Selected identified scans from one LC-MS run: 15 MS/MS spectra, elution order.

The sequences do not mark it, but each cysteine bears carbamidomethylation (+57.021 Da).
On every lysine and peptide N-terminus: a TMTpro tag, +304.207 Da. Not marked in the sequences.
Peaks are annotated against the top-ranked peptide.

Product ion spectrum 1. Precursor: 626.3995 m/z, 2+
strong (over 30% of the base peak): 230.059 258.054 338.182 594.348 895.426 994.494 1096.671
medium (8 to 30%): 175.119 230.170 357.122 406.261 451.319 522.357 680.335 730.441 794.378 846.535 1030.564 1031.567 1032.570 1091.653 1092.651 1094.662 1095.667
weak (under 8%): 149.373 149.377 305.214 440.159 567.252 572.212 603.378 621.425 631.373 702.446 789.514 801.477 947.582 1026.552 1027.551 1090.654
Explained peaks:
305.214	whole tag
406.261	b1
451.319	y1
522.357	y2
603.378	a4
621.425	y3
631.373	b4
702.446	a5
730.441	b5
789.514	y5
801.477	b6
846.535	y6
Sequence: TGPAVAK
Chance of being right: 90%
Other candidates: none in contention
Modified residues: only the fixed ones
Formula: C44[13C]14H100N10[15N]4O15
Precursor error: +0.1 ppm
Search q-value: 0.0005
Organism: Homo sapiens

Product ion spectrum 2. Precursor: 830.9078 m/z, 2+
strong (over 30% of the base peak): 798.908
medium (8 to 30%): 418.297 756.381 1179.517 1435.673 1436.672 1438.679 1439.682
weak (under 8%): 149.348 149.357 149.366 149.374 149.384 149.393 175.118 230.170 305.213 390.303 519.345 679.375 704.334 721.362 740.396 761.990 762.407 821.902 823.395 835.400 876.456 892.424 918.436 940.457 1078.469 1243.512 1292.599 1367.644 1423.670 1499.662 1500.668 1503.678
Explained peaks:
175.118	y1
305.213	whole tag
390.303	a1
418.297	b1
519.345	b2
679.375	b3
704.334	y6-NH3
721.362	y6
762.407	b4-CH4SO
798.908	parent-CH4SO++
821.902	parent-H2O++
835.400	y7
876.456	b5-CH4SO
918.436	y8-CH4SO
940.457	b5
1078.469	y9-CH4SO
1179.517	y10-CH4SO
1243.512	y10
Sequence: ITCM(ox)NPSAYQR
Chance of being right: 90%
Other candidates: none in contention
Modified residues: oxidation on M4
Formula: C63[13C]7H114N18[15N]2O22S2
Precursor error: -1.4 ppm
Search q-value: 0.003
Organism: Homo sapiens

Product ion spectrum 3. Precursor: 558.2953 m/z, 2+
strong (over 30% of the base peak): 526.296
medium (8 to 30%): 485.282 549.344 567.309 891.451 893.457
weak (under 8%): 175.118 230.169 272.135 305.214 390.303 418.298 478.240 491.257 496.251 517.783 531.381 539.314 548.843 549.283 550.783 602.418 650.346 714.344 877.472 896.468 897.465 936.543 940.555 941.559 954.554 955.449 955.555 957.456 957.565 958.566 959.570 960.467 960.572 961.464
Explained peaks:
175.118	y1
272.135	y3-NH3
305.214	whole tag
485.282	y5-CH4SO
526.296	parent-CH4SO++
539.314	a2
549.283	y5
567.309	b2
877.472	b6-CH4SO
Sequence: DFLM(ox)GGR
Chance of being right: 90%
Other candidates: none in contention
Modified residues: oxidation on M4
Formula: C42[13C]7H79N11[15N]2O14S
Precursor error: -0.5 ppm
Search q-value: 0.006
Organism: Homo sapiens

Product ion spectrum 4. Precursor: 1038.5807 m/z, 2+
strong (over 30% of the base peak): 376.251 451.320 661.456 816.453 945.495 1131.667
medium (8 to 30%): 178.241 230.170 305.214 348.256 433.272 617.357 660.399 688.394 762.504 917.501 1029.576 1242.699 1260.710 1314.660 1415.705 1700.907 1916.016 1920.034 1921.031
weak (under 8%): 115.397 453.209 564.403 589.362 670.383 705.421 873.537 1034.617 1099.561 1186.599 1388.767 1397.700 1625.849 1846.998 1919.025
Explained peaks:
305.214	whole tag
348.256	a1
376.251	b1
433.272	b2
451.320	y1
564.403	y2
589.362	a4
617.357	b4
660.399	a5
661.456	y3
670.383	b5-H2O
688.394	b5
762.504	y4
816.453	b6
873.537	y5-NH3
917.501	a7
945.495	b7
1029.576	parent-H2O++
1034.617	y7
1099.561	b9
1131.667	y8
1186.599	b10
1242.699	y9-H2O
1260.710	y9
1314.660	b11
1388.767	y10
1397.700	b12-H2O
1415.705	b12
1625.849	b14
1700.907	y14
Sequence: AGPSAQEPGSQTPLK
Chance of being right: 99%
Other candidates: none in contention
Modified residues: only the fixed ones
Formula: C78[13C]14H152N20[15N]4O29
Precursor error: -1.9 ppm
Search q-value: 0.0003
Organism: Homo sapiens

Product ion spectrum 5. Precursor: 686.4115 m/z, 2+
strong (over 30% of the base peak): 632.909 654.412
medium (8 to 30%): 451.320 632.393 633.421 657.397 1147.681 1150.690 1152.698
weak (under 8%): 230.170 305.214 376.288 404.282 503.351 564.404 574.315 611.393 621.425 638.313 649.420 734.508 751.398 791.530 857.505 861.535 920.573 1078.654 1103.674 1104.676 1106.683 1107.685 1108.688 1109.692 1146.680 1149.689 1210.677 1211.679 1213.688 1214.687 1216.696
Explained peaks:
305.214	whole tag
451.320	y1
564.404	y2
574.315	b3-CH4SO
621.425	y3
638.313	b3
654.412	parent-CH4SO++
734.508	y4
751.398	b4
791.530	y5
857.505	b6-CH4SO
920.573	y6
Sequence: M(ox)EGIGLK
Chance of being right: 90%
Other candidates: none in contention
Modified residues: oxidation on M1
Formula: C48[13C]14H108N10[15N]4O17S
Precursor error: -0.3 ppm
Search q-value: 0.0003
Organism: Homo sapiens

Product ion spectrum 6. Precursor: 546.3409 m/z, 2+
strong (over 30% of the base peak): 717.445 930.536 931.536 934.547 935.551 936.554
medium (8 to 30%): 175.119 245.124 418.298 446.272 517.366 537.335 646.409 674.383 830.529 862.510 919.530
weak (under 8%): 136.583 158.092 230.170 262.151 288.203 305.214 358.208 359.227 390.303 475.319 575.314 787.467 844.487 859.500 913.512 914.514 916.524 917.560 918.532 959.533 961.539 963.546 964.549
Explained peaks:
158.092	y1-NH3
175.119	y1
245.124	y2-NH3
262.151	y2
305.214	whole tag
358.208	y3-NH3
390.303	a1
418.298	b1
446.272	y4
517.366	b2
537.335	parent-H2O++
575.314	y5
646.409	b3
674.383	y6
717.445	b4
830.529	b5
917.560	b6
Sequence: LVEAISR
Chance of being right: 99%
Other candidates: none in contention
Modified residues: only the fixed ones
Formula: C42[13C]7H87N11[15N]2O14
Precursor error: +0.1 ppm
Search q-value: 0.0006
Organism: Homo sapiens

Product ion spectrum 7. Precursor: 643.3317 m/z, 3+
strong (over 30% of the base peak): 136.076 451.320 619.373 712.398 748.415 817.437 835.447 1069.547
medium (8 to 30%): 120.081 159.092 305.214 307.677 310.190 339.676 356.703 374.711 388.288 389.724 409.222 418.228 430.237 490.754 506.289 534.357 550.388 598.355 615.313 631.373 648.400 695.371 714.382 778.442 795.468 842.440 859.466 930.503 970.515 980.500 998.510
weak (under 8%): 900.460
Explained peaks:
136.076	imm Y
159.092	imm W
305.214	whole tag
451.320	y1
550.388	y2
615.313	b2
714.382	b3
900.460	b4
Sequence: YM(ox)VWSDEM(ox)VK
Chance of being right: 99%
Other candidates: none in contention
Modified residues: oxidation on M2 and oxidation on M8
Formula: C74[13C]14H136N14[15N]4O25S2
Precursor error: +0.8 ppm
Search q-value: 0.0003
Organism: Homo sapiens
Further peaks fit a co-eluting peptide: NSLESYAFNM(ox)K/3 at m/z 643.34, with b2 506.289, y2 598.355, b3 619.373, y3 712.398, b4 748.415, b5 835.447, y4 859.466, y5 930.503, b6 998.510, b7 1069.547

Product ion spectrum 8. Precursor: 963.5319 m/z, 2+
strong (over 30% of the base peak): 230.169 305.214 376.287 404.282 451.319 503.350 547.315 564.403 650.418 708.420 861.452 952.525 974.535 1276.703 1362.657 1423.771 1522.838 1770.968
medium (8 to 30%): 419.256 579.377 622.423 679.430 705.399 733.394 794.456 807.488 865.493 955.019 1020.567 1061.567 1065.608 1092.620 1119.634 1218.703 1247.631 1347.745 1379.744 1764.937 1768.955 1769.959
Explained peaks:
305.214	whole tag
419.256	b1
451.319	y1
547.315	b2
564.403	y2
679.430	y3
705.399	a3
733.394	b3
794.456	y4
861.452	b4
865.493	y5
952.525	y6
955.019	parent-NH3++
974.535	b5
1061.567	b6
1065.608	y7
1247.631	b8
1362.657	b9
1379.744	y9
Sequence: NQWQLSADDLK
Chance of being right: 99%
Other candidates: none in contention
Modified residues: only the fixed ones
Formula: C73[13C]14H138N18[15N]4O26
Precursor error: -0.6 ppm
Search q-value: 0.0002
Organism: Homo sapiens
Further peaks fit a co-eluting peptide: VVFPSGEVVEQK/2 at m/z 963.56, with b2 503.350, y2 579.377, b3 650.418, y3 708.420, y4 807.488, b7 1020.567, y7 1092.620, b8 1119.634, b9 1218.703, y9 1276.703, b10 1347.745, y10 1423.771, y11 1522.838

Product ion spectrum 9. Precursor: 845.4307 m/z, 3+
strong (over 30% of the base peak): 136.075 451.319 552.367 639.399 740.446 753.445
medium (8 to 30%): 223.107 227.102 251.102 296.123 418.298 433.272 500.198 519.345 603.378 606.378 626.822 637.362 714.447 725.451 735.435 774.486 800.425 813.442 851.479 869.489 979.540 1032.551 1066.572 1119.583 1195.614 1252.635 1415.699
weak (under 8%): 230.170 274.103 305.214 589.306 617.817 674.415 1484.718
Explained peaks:
136.075	imm Y
223.107	internal YS-CO
227.102	internal PE
251.102	internal YS
274.103	internal SEG
305.214	whole tag
418.298	b1
451.319	y1
500.198	internal PESEG
519.345	b2
552.367	y2
606.378	b3
639.399	y3
725.451	a4
735.435	b4-H2O
740.446	y4
753.445	b4
851.479	y5-H2O
869.489	y5
979.540	b6
1032.551	y6
1066.572	b7
1119.583	y7
1195.614	b8
1252.635	b9
1415.699	b10
1484.718	b11-H2O
Sequence: ITSFPESEGYSYETSTK
Chance of being right: 99%
Other candidates: none in contention
Modified residues: only the fixed ones
Formula: C101[13C]14H174N20[15N]4O39
Precursor error: -0.7 ppm
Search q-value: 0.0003
Organism: Homo sapiens

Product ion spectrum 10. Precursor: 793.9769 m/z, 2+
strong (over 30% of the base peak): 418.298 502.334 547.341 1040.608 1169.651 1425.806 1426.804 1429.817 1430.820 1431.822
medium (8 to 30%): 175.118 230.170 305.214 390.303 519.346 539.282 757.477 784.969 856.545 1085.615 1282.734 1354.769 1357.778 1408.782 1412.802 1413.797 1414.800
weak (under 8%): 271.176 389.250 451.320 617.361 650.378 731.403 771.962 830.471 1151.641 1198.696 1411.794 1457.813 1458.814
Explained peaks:
175.118	y1
271.176	y2-NH3
305.214	whole tag
389.250	y3
390.303	a1
418.298	b1
502.334	y4
519.346	a2
539.282	internal PLVND
547.341	b2
617.361	y5
731.403	y6
757.477	b4
784.969	parent-H2O++
830.471	y7
856.545	b5
1040.608	y9
1085.615	b7
1151.641	y10-H2O
1169.651	y10
1198.696	b8
Sequence: LEPLVNDLTLR
Chance of being right: 99%
Other candidates: none in contention
Modified residues: only the fixed ones
Formula: C65[13C]7H124N16[15N]2O21
Precursor error: +1.8 ppm
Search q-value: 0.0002
Organism: Homo sapiens

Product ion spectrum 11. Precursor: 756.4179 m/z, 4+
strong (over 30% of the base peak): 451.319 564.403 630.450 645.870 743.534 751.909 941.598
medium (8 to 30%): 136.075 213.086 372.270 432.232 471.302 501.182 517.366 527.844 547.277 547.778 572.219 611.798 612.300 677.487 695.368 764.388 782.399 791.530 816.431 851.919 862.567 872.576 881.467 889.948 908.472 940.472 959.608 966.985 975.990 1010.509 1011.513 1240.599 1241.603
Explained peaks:
213.086	internal PD
451.319	y1
517.366	b2
630.450	b3
645.870	y8++
743.534	b4
751.909	y10++
816.431	y11++
872.576	b5
889.948	y12++
908.472	y13-CH4SO++
940.472	y13++
941.598	b6-H2O
959.608	b6
966.985	y14-H2O++
975.990	y14++
Sequence: VLLIESLATM(ox)EPDSRPELQEK
Chance of being right: 99%
Other candidates: none in contention
Modified residues: oxidation on M10
Formula: C120[13C]14H226N28[15N]4O43S
Precursor error: -4.2 ppm
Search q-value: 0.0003
Organism: Homo sapiens

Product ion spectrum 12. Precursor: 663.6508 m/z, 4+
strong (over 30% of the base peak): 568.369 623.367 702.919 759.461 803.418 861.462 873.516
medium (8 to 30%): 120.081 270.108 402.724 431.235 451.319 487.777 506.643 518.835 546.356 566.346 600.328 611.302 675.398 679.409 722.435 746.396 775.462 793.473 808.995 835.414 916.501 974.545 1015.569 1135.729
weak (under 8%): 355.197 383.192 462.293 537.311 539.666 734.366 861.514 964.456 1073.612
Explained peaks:
270.108	internal PGD
383.192	internal PGDI
451.319	y1
462.293	b3++
518.835	b4++
566.346	y2
568.369	b5++
611.302	internal PGDIVE
623.367	y3
702.919	b8++
722.435	y4
759.461	b9++
775.462	y5-H2O
793.473	y5
808.995	b10++
873.516	b11++
1135.729	b5
Sequence: AKDIVPGDIVEIAVGDK
Chance of being right: 99%
Other candidates: none in contention
Modified residues: only the fixed ones
Formula: C101[13C]21H206N22[15N]6O35
Precursor error: +0.5 ppm
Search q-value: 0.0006
Organism: Homo sapiens

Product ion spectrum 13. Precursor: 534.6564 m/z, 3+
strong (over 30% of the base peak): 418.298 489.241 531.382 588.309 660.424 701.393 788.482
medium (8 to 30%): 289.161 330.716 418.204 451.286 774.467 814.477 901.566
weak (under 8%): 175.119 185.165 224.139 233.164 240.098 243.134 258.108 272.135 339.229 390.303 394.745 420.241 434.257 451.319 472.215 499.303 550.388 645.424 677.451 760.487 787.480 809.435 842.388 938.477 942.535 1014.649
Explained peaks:
175.119	y1
240.098	internal EQ-H2O
243.134	internal LE
258.108	internal EQ
272.135	y2-NH3
289.161	y2
390.303	a1
418.204	y3
418.298	b1
472.215	y4-NH3
489.241	y4
531.382	b2
588.309	y5
660.424	b3
701.393	y6
760.487	a4
788.482	b4
814.477	y7
901.566	b5
942.535	y8
1014.649	b6
Sequence: LLEQILVAENR
Chance of being right: 99%
Other candidates: none in contention
Modified residues: only the fixed ones
Formula: C65[13C]7H125N17[15N]2O21
Precursor error: +0.0 ppm
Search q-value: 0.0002
Organism: Homo sapiens

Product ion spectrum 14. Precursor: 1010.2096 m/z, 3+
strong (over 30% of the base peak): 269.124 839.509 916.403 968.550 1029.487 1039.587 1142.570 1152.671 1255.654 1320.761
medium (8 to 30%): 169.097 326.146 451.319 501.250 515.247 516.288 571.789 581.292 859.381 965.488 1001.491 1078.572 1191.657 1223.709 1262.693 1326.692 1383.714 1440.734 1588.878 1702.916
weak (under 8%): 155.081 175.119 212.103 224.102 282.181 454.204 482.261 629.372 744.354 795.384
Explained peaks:
155.081	internal GP
169.097	internal PA
175.119	y1
212.103	internal NP
269.124	internal PGN
282.181	internal PAL
326.146	internal GPGN
482.261	internal PALAE
516.288	y4
581.292	b2
629.372	y5
744.354	b3
795.384	b4-CH4SO
839.509	y7
859.381	b4
916.403	b5
965.488	b6-CH4SO
968.550	y8
1001.491	a6
1029.487	b6
1039.587	y9
1078.572	b7-CH4SO
1142.570	b7
1152.671	y10
1191.657	b8-CH4SO
1223.709	y11
1255.654	b8
1262.693	b9-CH4SO
1320.761	y12
1326.692	b9
1383.714	b10
1440.734	b11
1588.878	y15
1702.916	y17
Sequence: M(ox)EYDGILIAGGPGNPALAEPLIQNVR
Chance of being right: 99%
Other candidates: none in contention
Modified residues: oxidation on M1
Formula: C128[13C]7H219N33[15N]2O41S
Precursor error: +1.5 ppm
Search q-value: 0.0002
Organism: Homo sapiens

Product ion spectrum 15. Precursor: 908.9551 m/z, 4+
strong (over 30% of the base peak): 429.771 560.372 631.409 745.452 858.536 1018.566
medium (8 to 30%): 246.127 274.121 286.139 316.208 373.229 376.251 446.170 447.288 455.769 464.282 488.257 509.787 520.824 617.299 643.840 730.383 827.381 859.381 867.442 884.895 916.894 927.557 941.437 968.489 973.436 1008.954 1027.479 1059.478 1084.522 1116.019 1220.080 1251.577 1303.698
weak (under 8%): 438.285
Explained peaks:
246.127	internal LC-CO
274.121	internal LC
286.139	internal IGD
376.251	b1
446.170	internal CIGD
447.288	b2
488.257	y4
560.372	b3
617.299	y5
631.409	b4
730.383	y6
745.452	b5
827.381	y15-CH4SO++
858.536	b6
859.381	y15++
867.442	y7
884.895	y16-CH4SO++
916.894	y16++
941.437	y17-CH4SO++
968.489	y8
973.436	y17++
1008.954	y18++
1018.566	b7
1027.479	y19-CH4SO++
1059.478	y19++
1116.019	y20++
1251.577	y23++
1303.698	b10
Sequence: AALANLCIGDVITAIDGENTSNM(ox)THLEAQNR
Chance of being right: 99%
Other candidates: none in contention
Modified residues: oxidation on M23
Formula: C144[13C]7H251N43[15N]2O54S2
Precursor error: +0.5 ppm
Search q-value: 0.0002
Organism: Homo sapiens

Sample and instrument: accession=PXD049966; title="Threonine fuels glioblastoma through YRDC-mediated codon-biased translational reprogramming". organism=Homo sapiens. The study asks how threonine and the tRNA t6A-modifying enzyme YRDC support elevated translation in glioblastoma stem cells. Proteomes of patient-derived glioblastoma stem cells grown in control or threonine-altered medium were compared using multiplexed TMTpro labelling. Cell pellets lysed in NP-40 buffer with protease and phosphatase inhibitors; 50 µg protein trypsin-digested, TMTpro labelled, fractionated, and analysed on an Orbitrap Fusion Lumos with MS2 acquisition. Recorded for this sample: strain: GSC456; material: glioblastoma stem cells; health: glioblastoma; fraction: 04. Cleavage enzyme: trypsin. The peptide ions were fragmented by HCD; the mass spectrometer was Orbitrap Fusion Lumos.